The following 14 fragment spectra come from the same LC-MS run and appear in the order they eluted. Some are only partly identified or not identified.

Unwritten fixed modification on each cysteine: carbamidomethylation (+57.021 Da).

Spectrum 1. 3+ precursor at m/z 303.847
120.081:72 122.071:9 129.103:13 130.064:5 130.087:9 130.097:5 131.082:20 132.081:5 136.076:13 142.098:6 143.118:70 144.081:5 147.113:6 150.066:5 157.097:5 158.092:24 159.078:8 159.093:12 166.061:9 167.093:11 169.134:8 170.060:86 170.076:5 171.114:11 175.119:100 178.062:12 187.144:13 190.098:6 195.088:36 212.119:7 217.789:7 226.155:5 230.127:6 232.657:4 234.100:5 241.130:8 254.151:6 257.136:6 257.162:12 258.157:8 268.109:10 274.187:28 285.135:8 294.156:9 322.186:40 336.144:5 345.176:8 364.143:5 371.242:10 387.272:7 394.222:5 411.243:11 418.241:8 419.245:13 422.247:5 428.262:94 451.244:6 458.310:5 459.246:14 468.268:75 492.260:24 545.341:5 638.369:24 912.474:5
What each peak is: 175.119 -> y1 +R; 274.187 -> y2 +V; 411.243 -> y3 +H; 468.268 -> y4 +G; 638.369 -> y6 +GI; 159.078 -> b2 +GT; 158.092 -> y1-NH3; 257.162 -> y2-NH3; 394.222 -> y3-NH3; 451.244 -> y4-NH3; 418.241 -> y8-NH3++; 254.151 -> b3-H2O; 131.082 -> a2; 294.156 -> int(GHV)
What it could be:
#1 GTIGIGHVR (99%)
Modified residues: none
Calculated mass: 908.5192 Da
Bond coverage: 6 of 8

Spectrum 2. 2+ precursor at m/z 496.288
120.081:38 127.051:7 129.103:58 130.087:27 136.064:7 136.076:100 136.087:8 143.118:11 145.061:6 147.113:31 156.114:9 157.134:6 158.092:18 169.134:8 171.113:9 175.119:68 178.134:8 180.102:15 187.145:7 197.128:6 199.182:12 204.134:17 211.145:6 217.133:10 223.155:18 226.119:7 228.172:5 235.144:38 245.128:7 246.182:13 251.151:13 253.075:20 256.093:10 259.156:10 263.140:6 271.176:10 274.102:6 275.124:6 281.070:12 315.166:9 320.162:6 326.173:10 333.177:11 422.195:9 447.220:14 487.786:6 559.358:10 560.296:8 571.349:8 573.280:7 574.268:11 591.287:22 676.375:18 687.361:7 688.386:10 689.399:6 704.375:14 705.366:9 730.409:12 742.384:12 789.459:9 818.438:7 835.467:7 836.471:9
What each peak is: 175.119 -> y1 +R; 559.358 -> y5; 835.467 -> y7 +FE; 591.287 -> b5; 704.375 -> b6 +I; 158.092 -> y1-NH3; 271.176 -> y2-NH3; 818.438 -> y7-NH3; 573.280 -> b5-H2O; 574.268 -> b5-NH3; 676.375 -> a6; 120.081 -> Imm-F
What it could be:
#1 RFEASILR (99%)
Modified residues: none
Calculated mass: 990.5611 Da
Bond coverage: 5 of 7

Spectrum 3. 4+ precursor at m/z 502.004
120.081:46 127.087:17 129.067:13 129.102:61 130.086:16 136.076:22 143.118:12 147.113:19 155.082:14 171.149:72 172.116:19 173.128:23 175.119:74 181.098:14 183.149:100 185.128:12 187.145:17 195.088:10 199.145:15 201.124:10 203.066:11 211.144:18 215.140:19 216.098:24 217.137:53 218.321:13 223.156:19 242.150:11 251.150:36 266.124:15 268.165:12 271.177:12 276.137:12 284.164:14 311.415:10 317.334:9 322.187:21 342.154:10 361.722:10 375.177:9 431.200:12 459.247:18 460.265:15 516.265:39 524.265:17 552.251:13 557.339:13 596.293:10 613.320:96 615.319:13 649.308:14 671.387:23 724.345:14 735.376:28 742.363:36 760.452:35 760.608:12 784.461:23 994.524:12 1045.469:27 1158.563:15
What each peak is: 175.119 -> y1 +R; 322.187 -> y2 +F; 459.247 -> y3 +H; 516.265 -> y4 +G; 613.320 -> y5 +P; 742.363 -> y6 +E; 1045.469 -> y9 +TSD; 1158.563 -> y10 +I; 199.145 -> b2 +VV; 596.293 -> y5-NH3; 171.149 -> a2; 268.165 -> int(PIG); 342.154 -> int(GHF); 649.308 -> int(PIGPM[+15.9949]H); 120.081 -> Imm-F
What it could be:
#1 VVPIGPM[+15.9949]HITSDEPGHFR (99%)
Modified residues: oxidation on M7
Calculated mass: 2003.9887 Da
Bond coverage: 9 of 17

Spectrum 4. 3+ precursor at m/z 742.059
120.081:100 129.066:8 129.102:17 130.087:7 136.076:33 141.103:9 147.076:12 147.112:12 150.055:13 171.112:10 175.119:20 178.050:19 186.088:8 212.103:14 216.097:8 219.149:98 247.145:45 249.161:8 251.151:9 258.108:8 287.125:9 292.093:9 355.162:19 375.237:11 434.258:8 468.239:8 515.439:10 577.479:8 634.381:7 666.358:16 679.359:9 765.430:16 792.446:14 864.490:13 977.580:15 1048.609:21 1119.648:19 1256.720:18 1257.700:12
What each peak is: 175.119 -> y1 +R; 375.237 -> y3 +SI; 666.358 -> y5 +YQ; 765.430 -> y6 +V; 864.490 -> y7 +V; 977.580 -> y8 +L; 1048.609 -> y9 +A; 1119.648 -> y10 +A; 1256.720 -> y11 +H; 247.145 -> b2 +FV; 219.149 -> a2; 171.112 -> int(VA); 212.103 -> int(PN); 216.097 -> int(NT); 120.081 -> Imm-F; 136.076 -> Imm-Y
What it could be:
#1 FVAPNTGGSHHAALVVYQSIR (99%)
Modified residues: none
Calculated mass: 2223.1549 Da
Bond coverage: 10 of 20

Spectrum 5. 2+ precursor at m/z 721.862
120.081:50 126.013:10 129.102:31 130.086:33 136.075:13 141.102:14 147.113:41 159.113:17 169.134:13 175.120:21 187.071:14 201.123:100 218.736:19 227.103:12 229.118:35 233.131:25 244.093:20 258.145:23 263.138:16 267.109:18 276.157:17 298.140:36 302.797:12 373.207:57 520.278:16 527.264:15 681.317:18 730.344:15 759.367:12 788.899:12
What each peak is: 147.113 -> y1 +K; 276.157 -> y2 +E; 373.207 -> y3 +P; 520.278 -> y4 +F; 229.118 -> b2 +DL; 681.317 -> b6; 129.102 -> y1-H2O; 130.086 -> y1-NH3; 258.145 -> y2-H2O; 298.140 -> b3-H2O; 201.123 -> a2; 227.103 -> int(PE); 267.109 -> int(EH); 527.264 -> int(HIEF); 120.081 -> Imm-F
What it could be:
#1 DLSVEHIEFPEK (99%)
Modified residues: none
Calculated mass: 1441.7089 Da
Bond coverage: 6 of 11

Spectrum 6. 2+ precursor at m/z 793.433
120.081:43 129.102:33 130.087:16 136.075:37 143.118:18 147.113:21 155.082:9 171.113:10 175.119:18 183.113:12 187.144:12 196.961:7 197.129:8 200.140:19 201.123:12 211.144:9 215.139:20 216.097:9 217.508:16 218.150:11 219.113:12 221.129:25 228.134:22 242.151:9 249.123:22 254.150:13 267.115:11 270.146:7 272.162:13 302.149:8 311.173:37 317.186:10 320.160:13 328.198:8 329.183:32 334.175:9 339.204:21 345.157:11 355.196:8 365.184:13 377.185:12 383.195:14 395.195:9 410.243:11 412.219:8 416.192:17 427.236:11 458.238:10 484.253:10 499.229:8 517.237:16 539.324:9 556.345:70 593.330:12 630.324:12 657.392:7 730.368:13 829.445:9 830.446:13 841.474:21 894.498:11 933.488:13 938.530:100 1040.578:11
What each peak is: 147.113 -> y1 +K; 218.150 -> y2 +A; 556.345 -> y5 +PLQ; 657.392 -> y6 +T; 841.474 -> y8 +PS; 938.530 -> y9 +P; 228.134 -> b3 +GGI; 329.183 -> b4 +T; 129.102 -> y1-H2O; 130.087 -> y1-NH3; 201.123 -> y2-NH3; 328.198 -> y3-H2O; 539.324 -> y5-NH3; 311.173 -> b4-H2O; 458.238 -> b5-H2O; 630.324 -> b7-H2O; 200.140 -> a3; 143.118 -> int(GI-CO); 171.113 -> int(GI); 187.144 -> int(IT-CO); 197.129 -> int(IT-H2O); 211.144 -> int(PL); 215.139 -> int(IT); 219.113 -> int(FA); 221.129 -> int(TF-CO); 242.151 -> int(LQ); 249.123 -> int(TF); 254.150 -> int(GIT-H2O); 270.146 -> int(ATP); 272.162 -> int(GIT); 302.149 -> int(TFA-H2O); 320.160 -> int(TFA); 339.204 -> int(PLQ); 383.195 -> int(TPPS); 410.243 -> int(PLQA); 593.330 -> int(PPSTPL); 120.081 -> Imm-F
What it could be:
#1 GGITFATPPSTPLQAK (99%)
Modified residues: none
Calculated mass: 1584.8512 Da
Bond coverage: 8 of 15

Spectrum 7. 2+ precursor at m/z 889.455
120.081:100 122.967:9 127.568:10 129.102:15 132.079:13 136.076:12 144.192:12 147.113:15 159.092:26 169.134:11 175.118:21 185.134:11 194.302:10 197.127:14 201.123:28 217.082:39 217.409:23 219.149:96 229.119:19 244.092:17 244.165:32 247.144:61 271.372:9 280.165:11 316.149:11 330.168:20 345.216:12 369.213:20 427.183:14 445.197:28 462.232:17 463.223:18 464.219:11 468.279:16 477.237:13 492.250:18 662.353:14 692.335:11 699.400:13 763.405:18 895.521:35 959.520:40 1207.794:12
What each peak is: 147.113 -> y1 +K; 244.165 -> y2 +P; 345.216 -> y3 +T; 492.250 -> y4 +M[+15.9949]; 662.353 -> y6 +AV; 763.405 -> y7 +T; 959.520 -> y9 +PV; 247.144 -> b2 +FV; 463.223 -> b4 +TD; 129.102 -> y1-H2O; 699.400 -> y7-CH4SO; 895.521 -> y9-CH4SO; 219.149 -> a2; 169.134 -> int(PV-CO); 197.127 -> int(PV); 201.123 -> int(VT); 217.082 -> int(TD); 229.119 -> int(DL); 244.092 -> int(DQ); 316.149 -> int(VTD); 330.168 -> int(TDL); 369.213 -> int(PVTA); 468.279 -> int(PVTAV); 120.081 -> Imm-F
What it could be:
#1 FVTDLDQPVTAVM[+15.9949]TPK (99%)
Modified residues: oxidation on M13
Calculated mass: 1776.8968 Da
Bond coverage: 9 of 15

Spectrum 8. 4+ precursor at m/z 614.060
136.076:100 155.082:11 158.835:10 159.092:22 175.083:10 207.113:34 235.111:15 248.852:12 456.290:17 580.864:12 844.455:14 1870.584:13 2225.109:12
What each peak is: 456.290 -> y4; 844.455 -> y7 +HNH; 235.111 -> b2 +AY; 207.113 -> a2; 155.082 -> int(GP); 136.076 -> Imm-Y; 159.092 -> Imm-W
What it could be:
#1 AYLDYVGSWGPMVLGHNHPAIR (60%)
#2 other (40%)

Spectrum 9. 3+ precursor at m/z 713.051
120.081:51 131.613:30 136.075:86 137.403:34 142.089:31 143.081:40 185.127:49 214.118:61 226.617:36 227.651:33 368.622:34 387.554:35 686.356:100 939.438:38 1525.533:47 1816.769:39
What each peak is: 686.356 -> y6; 143.081 -> b2 +AA; 214.118 -> b3 +A; 136.075 -> Imm-Y
What it could be:
#1 AAALLYLVEEQLHPVSNNR (60%)
#2 other (40%)

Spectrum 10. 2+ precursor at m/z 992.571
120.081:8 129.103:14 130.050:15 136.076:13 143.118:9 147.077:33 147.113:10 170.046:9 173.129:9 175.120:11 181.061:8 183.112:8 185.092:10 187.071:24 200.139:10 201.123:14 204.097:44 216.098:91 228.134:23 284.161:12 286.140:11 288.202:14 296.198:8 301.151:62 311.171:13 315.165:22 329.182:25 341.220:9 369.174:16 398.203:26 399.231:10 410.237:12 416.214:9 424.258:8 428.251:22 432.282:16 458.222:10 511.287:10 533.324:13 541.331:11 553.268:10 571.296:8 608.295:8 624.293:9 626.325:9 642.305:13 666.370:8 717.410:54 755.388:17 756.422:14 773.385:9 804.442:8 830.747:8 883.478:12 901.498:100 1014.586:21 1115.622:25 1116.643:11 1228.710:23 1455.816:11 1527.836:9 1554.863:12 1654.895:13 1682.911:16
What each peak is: 147.113 -> y1 +K; 432.282 -> y4 +TAL; 533.324 -> y5 +T; 717.410 -> y7 +PS; 804.442 -> y8 +S; 901.498 -> y9 +P; 1014.586 -> y10 +L; 1115.622 -> y11 +T; 1228.710 -> y12 +L; 1455.816 -> y14 +NL; 216.098 -> b2 +SQ; 329.182 -> b3 +I; 416.214 -> b4 +S; 756.422 -> b7 +LNL; 129.103 -> y1-H2O; 883.478 -> y9-H2O; 311.171 -> b3-H2O; 398.203 -> b4-H2O; 511.287 -> b5-H2O; 626.325 -> b6-NH3; 173.129 -> int(IS-CO); 183.112 -> int(IS-H2O); 185.092 -> int(PS); 200.139 -> int(LN-CO); 201.123 -> int(IS); 228.134 -> int(LN); 286.140 -> int(PST); 315.165 -> int(SLN); 341.220 -> int(LNL); 369.174 -> int(PSPS); 428.251 -> int(ISLN); 458.222 -> int(PSTTA)
What it could be:
#1 SQISLNLLTLPSPSTTALK (99%)
Modified residues: none
Calculated mass: 1983.1252 Da
Bond coverage: 13 of 18

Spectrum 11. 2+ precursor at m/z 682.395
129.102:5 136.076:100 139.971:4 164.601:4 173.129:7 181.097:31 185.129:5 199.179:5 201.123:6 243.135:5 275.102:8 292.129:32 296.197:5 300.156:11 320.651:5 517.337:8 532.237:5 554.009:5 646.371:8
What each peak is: 517.337 -> y5; 646.371 -> y6 +E; 292.129 -> b2 +YQ; 129.102 -> y1-H2O; 275.102 -> b2-NH3; 173.129 -> int(LS-CO); 201.123 -> int(LS); 243.135 -> int(IE); 300.156 -> int(IEG); 136.076 -> Imm-Y
What it could be:
#1 YQLSLIEGLLSK (90%)
Modified residues: none
Calculated mass: 1362.7759 Da
Bond coverage: 3 of 11

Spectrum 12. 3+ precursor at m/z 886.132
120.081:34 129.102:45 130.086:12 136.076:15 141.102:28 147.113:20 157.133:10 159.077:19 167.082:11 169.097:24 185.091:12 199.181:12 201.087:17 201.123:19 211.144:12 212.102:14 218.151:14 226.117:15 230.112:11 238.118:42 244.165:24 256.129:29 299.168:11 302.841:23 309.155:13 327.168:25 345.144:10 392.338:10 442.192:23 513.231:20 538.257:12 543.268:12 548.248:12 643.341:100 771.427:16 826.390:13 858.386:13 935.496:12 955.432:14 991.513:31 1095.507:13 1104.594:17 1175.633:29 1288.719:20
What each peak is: 147.113 -> y1 +K; 218.151 -> y2 +A; 643.341 -> y6; 771.427 -> y7 +K; 991.513 -> y9 +GY; 1104.594 -> y10 +L; 1175.633 -> y11 +A; 1288.719 -> y12 +I; 169.097 -> b2 +AP; 256.129 -> b3 +S; 327.168 -> b4 +A; 513.231 -> b6 +AD; 826.390 -> b9 +IEA; 955.432 -> b10 +E; 129.102 -> y1-H2O; 130.086 -> y1-NH3; 201.123 -> y2-NH3; 238.118 -> b3-H2O; 309.155 -> b4-H2O; 1095.507 -> b12-H2O; 141.102 -> a2; 299.168 -> a4; 159.077 -> int(SA); 167.082 -> int(PS-H2O); 185.091 -> int(PS); 201.087 -> int(EA); 212.102 -> int(SAA-H2O); 226.117 -> int(PQ); 230.112 -> int(SAA); 442.192 -> int(PSAAD); 136.076 -> Imm-Y
What it could be:
#1 APSAADIEAEASAALIALGYKPQEAAK (99%)
Modified residues: none
Calculated mass: 2655.3756 Da
Bond coverage: 14 of 26

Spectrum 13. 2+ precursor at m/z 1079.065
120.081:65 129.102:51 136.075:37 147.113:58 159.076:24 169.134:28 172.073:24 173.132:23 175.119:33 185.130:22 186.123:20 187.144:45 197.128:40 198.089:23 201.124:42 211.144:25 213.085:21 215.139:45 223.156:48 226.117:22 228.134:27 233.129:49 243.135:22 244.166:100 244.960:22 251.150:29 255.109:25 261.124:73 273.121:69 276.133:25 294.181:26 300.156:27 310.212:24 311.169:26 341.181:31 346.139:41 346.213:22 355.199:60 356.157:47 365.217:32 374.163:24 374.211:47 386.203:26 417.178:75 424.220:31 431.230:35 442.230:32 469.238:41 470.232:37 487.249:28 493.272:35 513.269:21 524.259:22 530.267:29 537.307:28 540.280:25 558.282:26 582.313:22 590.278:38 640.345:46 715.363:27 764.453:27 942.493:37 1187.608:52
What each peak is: 147.113 -> y1 +K; 294.181 -> y2 +F; 365.217 -> y3 +A; 493.272 -> y4 +Q; 640.345 -> y5 +F; 1187.608 -> y10; 215.139 -> b2 +LT; 386.203 -> b4 +GN; 487.249 -> b5 +T; 129.102 -> y1-H2O; 197.128 -> b2-H2O; 469.238 -> b5-H2O; 187.144 -> a2; 244.166 -> a3; 255.109 -> int(TGN-H2O); 273.121 -> int(TGN); 300.156 -> int(IAD); 120.081 -> Imm-F
What it could be:
#1 LTGNTIADALGIETFFQAFK (90%)
Modified residues: none
Calculated mass: 2156.1154 Da
Bond coverage: 9 of 19

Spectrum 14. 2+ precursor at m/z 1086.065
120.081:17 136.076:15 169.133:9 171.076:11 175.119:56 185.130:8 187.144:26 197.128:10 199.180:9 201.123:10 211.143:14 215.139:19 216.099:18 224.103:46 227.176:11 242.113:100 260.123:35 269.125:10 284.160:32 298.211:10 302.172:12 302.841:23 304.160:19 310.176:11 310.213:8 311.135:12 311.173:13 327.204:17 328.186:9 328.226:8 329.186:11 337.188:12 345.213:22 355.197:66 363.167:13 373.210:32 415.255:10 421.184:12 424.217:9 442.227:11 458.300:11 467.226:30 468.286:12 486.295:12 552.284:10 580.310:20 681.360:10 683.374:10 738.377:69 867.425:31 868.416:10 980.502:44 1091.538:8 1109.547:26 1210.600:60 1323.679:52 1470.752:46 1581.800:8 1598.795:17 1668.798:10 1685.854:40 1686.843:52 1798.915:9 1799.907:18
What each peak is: 175.119 -> y1 +R; 304.160 -> y2 +E; 467.226 -> y3 +Y; 580.310 -> y4 +L; 681.360 -> y5 +T; 738.377 -> y6 +G; 867.425 -> y7 +E; 980.502 -> y8 +L; 1109.547 -> y9 +E; 1210.600 -> y10 +T; 1323.679 -> y11 +L; 1470.752 -> y12 +F; 1598.795 -> y13 +Q; 1685.854 -> y14 +S; 1798.915 -> y15 +L; 260.123 -> b3 +AST; 373.210 -> b4 +L; 486.295 -> b5 +L; 1091.538 -> y9-H2O; 1581.800 -> y13-NH3; 1668.798 -> y14-NH3; 242.113 -> b3-H2O; 355.197 -> b4-H2O; 468.286 -> b5-H2O; 683.374 -> b7-H2O; 345.213 -> a4; 458.300 -> a5; 187.144 -> int(TL-CO); 197.128 -> int(TL-H2O); 199.180 -> int(LL-CO); 201.123 -> int(LS); 215.139 -> int(TL); 216.099 -> int(SQ); 227.176 -> int(LL); 284.160 -> int(STL-H2O); 302.172 -> int(STL); 310.213 -> int(TLL-H2O); 328.226 -> int(TLL); 363.167 -> int(SQF); 415.255 -> int(STLL); 120.081 -> Imm-F; 136.076 -> Imm-Y; 1686.843 -> y14 isotope; 1799.907 -> y15 isotope
What it could be:
#1 ASTLLSQFLTELEGTLYER (99%)
Modified residues: none
Calculated mass: 2170.1158 Da
Bond coverage: 16 of 18

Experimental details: Species in the dataset: Candida albicans and Proteus mirabilis HI4320. Conditions of this sample: strain: HI4320; medium: KBM cell culture medium; treatment: none (unconditioned medium); time: 5 h. Digestion: trypsin. The spectra were recorded on Q Exactive HF.